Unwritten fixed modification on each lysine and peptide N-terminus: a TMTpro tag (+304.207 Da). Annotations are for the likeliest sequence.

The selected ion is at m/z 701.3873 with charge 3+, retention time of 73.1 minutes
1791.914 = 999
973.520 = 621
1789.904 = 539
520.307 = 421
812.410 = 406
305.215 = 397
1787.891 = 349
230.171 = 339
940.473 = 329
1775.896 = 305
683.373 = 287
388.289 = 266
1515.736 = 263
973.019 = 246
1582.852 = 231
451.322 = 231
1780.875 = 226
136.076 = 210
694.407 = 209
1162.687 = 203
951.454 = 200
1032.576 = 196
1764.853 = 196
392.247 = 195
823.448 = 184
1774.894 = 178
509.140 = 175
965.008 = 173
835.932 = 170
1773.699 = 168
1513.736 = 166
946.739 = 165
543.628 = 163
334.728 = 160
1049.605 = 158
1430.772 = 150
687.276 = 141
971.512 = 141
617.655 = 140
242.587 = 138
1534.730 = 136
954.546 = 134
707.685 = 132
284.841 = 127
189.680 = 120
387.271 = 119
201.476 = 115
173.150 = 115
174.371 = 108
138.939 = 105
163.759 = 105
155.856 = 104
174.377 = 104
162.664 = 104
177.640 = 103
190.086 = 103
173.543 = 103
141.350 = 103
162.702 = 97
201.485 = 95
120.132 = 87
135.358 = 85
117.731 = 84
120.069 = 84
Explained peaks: 136.076 [imm. Y]; 305.215 [whole tag]; 392.247 [b1]; 451.322 [y1]; 520.307 [b2]; 683.373 [b3]; 812.410 [b4]; 940.473 [b5]; 1032.576 [y6-NH3]; 1049.605 [y6]; 1162.687 [y7]; 1582.852 [y10]
Proposed sequence: SQYEQLAEQNRK
Reliability: 99%
Could also be: nothing close
Molecular formula: C78[13C]14H150N22[15N]4O29 | Error: -0.6 ppm | Bond coverage: 7 of 11 | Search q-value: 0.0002 | Order taken from the database: A7-R11

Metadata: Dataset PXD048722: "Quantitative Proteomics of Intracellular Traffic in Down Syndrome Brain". Species: Mus musculus. Sample details: strain: Ts65Dn x B6C3F1 offspring; material: cerebral cortex synaptic fraction; extract: Triton-insoluble synaptic fraction. Enzyme used for proteolysis: trypsin. Run on Orbitrap Fusion.